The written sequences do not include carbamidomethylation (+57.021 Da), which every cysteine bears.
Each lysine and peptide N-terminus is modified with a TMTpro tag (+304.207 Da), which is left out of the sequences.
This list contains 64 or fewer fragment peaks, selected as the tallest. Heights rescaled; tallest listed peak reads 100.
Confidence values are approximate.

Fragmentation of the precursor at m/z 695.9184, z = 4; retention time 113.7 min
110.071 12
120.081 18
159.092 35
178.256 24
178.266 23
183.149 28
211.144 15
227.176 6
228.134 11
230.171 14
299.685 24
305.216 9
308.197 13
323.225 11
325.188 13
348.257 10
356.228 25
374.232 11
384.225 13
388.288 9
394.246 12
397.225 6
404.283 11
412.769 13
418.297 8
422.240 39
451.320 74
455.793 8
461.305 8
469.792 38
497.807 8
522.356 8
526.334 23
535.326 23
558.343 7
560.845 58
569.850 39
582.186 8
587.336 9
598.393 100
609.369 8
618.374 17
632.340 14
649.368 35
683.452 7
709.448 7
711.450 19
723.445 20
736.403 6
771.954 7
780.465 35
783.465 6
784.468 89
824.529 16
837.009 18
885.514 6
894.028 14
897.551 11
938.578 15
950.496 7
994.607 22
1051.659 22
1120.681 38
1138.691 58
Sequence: VGHILNLSPPLNLNPLWFK [0.99]
Formula: C121[13C]14H212N28[15N]4O30; Intensity explained: 85%; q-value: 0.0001; Observed mass: 2779.644 Da
Peak assignments:
451.320: y1+
598.393: y2+
784.468: y3+
897.551: y4+
994.607: y5+
497.807: y5++
404.283: b1+
461.305: b2+
299.685: b3++
711.450: b4+
356.228: b4++
824.529: b5+
412.769: b5++
938.578: b6+
469.792: b6++
1051.659: b7+
526.334: b7++
1138.691: b8+
569.850: b8++
618.374: b9++
723.445: b11++
780.465: b12++
837.009: b13++
894.028: b14++
384.225: y3-NH3++
1120.681: b8-H2O+
560.845: b8-H2O++
609.369: b9-H2O++
771.954: b12-NH3++
885.514: b14-NH3++
683.452: a4+
183.149: int. PL-CO
211.144: int. PL
227.176: int. IL
228.134: int. LN
308.197: int. PPL
325.188: int. PLN
397.225: int. PLW
422.240: int. PPLN
535.326: int. PPLNL
649.368: int. PPLNLN
110.071: imm H
120.081: imm F
159.092: imm W
305.216: tag ion

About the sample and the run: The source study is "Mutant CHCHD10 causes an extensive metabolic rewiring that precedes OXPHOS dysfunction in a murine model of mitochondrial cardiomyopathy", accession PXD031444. Sample: Mus musculus. Recorded for this sample: material: heart. The protease used was trypsin. The measurements used Orbitrap Fusion Lumos as the mass spectrometer and HCD for fragmentation.